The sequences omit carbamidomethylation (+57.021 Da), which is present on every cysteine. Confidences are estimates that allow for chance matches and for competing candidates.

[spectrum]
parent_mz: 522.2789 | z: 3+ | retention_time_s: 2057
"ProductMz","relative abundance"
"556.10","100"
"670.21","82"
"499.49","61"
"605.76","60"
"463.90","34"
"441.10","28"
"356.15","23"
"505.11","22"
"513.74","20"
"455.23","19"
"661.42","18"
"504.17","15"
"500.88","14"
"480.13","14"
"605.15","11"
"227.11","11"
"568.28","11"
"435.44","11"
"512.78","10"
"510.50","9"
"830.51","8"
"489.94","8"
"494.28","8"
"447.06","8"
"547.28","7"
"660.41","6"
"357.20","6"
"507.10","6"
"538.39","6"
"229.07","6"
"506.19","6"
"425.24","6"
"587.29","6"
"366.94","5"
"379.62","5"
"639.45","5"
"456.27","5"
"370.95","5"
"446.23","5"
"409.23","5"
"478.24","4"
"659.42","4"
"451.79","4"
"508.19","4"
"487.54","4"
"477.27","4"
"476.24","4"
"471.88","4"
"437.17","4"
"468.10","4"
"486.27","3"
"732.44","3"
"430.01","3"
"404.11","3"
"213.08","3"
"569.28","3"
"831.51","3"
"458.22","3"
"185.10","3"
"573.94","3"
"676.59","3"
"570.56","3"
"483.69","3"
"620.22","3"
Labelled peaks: 425.24 y3 | 538.39 y4 | 732.44 y6 | 463.90 y8²⁺ | 499.49 y9²⁺ | 556.10 y10²⁺ | 605.76 y11²⁺ | 670.21 y12²⁺ | 480.13 y13³⁺ | 227.11 b2 | 356.15 b3 | 455.23 b4 | 568.28 b5 | 639.45 b6 | 435.44 y7²⁺ or b12³⁺ | 357.20 b3 M+1 | 456.27 b4 M+1 | 569.28 b5 M+1
Matches:
1. [+27.9949]-VVEVLAGHGHLYSR (0.85)
2. another sequence or form (0.15)
Modifications: formylation on the N-terminus
Formula: C70H109N21O20
Monoisotopic mass: 1563.8158 Da
Mass error: -0.6 ppm
Share of listed intensity explained: 59%
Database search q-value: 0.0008
Organism: Homo sapiens
Measured neutral mass: 1563.815 Da

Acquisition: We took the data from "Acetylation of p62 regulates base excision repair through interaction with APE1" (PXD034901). The sample material stems from Homo sapiens. Sample details: material: cells; genotype: Flag-p62 K264Q (acetylation-mimic) expression; treatment: pull-down bait Flag-p62-K264Q; extract: Flag-M2 affinity purification. Cleaved with trypsin. Spectra were acquired by CID fragmentation; the instrument was LTQ Orbitrap Elite. Fragments were measured at unit resolution, so match them within 0.5 m/z.